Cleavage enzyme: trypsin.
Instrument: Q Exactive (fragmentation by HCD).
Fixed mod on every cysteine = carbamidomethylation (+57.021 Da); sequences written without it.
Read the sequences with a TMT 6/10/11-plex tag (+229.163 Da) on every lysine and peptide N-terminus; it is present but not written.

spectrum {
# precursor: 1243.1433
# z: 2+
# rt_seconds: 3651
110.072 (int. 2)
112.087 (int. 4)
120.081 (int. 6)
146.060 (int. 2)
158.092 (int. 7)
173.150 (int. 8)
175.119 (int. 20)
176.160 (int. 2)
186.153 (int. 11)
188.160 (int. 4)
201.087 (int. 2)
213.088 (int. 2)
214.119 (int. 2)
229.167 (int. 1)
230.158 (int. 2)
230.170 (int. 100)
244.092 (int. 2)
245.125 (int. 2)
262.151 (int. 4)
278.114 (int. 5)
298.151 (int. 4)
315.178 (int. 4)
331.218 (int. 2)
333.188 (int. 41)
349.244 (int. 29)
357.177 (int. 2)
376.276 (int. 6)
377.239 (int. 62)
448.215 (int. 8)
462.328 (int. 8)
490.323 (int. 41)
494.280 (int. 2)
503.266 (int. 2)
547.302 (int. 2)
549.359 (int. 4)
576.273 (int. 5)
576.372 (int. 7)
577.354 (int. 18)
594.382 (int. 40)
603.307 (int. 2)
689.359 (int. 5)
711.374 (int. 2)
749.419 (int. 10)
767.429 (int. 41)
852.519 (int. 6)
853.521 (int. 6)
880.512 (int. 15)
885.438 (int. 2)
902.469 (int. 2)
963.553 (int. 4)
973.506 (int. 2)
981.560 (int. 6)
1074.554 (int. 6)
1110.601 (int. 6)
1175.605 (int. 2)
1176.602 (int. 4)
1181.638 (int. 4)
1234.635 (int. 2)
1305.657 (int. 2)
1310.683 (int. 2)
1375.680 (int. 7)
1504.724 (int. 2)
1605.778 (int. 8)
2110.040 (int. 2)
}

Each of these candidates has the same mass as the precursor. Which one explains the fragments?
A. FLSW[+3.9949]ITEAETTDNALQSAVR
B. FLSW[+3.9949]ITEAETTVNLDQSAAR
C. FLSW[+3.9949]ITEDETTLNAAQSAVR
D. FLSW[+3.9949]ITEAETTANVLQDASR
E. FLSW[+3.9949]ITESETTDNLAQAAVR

Selected: D, FLSW[+3.9949]ITEAETTANVLQDASR. The counts of b and y ions that match are 16 for A, 16 for B, 11 for C, 22 for D and 11 for E.

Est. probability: 0.90
Marked peaks: 112.09 = immonium R-NH3, 120.08 = immonium F, 158.09 = y1-NH3, 175.12 = y1, 201.09 = internal EA, 214.12 = internal NV, 230.17 = cleaved tag, 244.09 = internal QD, 245.13 = y2-NH3, 262.15 = y2, 278.11 = internal SW[+3.9949], 315.18 = y3-H2O, 333.19 = y3, 349.24 = a1, 357.18 = internal LQD, 377.24 = b1, 448.22 = y4, 462.33 = a2, 490.32 = b2, 549.36 = a3, 576.27 = y5, 577.35 = b3, 689.36 = y6, 749.42 = b4-H2O, 767.43 = b4, 852.52 = a5, 853.52 = a5 iso1, 880.51 = b5, 885.44 = y8-NH3, 902.47 = y8, 963.55 = b6-H2O, 973.51 = y9, 981.56 = b6, 1074.55 = y10, 1110.60 = b7, 1175.61 = y11, 1181.64 = b8, 1234.64 = precursor-NH3^2+, 1310.68 = b9, 1375.68 = y13, 1504.72 = y14, 1605.78 = y15